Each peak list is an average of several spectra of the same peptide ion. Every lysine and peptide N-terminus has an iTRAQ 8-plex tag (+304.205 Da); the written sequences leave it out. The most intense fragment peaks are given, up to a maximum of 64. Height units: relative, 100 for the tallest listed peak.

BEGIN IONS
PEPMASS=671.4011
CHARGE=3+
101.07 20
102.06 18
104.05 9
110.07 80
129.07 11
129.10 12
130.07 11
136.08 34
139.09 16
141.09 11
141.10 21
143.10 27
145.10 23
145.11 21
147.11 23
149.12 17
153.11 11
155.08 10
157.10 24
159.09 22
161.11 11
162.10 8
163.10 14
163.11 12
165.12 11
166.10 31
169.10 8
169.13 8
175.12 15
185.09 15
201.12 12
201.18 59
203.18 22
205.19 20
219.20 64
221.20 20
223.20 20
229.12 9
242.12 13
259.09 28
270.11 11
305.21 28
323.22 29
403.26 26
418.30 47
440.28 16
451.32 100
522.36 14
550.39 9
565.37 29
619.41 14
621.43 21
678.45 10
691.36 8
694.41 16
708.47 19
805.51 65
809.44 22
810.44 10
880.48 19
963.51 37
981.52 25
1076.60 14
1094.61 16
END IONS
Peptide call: LFEDATLIPSGLK
Confidence: confident, 99%
Formula: C79[13C]14H154N20[15N]2O26
Calculated monoisotopic mass: 2011.1815 Da
Share of listed intensity explained: 35%
Bond coverage: 10 of 12
Organism: Escherichia coli
Peak annotations: 102.06 Imm-E, 242.12 int. PSG, 305.21 whole tag, 403.26 y(5)++, 418.30 b(1), 451.32 y(1), 565.37 b(2), 621.43 y(3), 694.41 b(3), 805.51 y(5), 809.44 b(4), 810.44 b(4) M+1, 880.48 b(5), 963.51 b(6)-H2O, 981.52 b(6), 1076.60 b(7)-H2O, 1094.61 b(7)

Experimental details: The material is from Escherichia coli. Peptide fragmentation: HCD.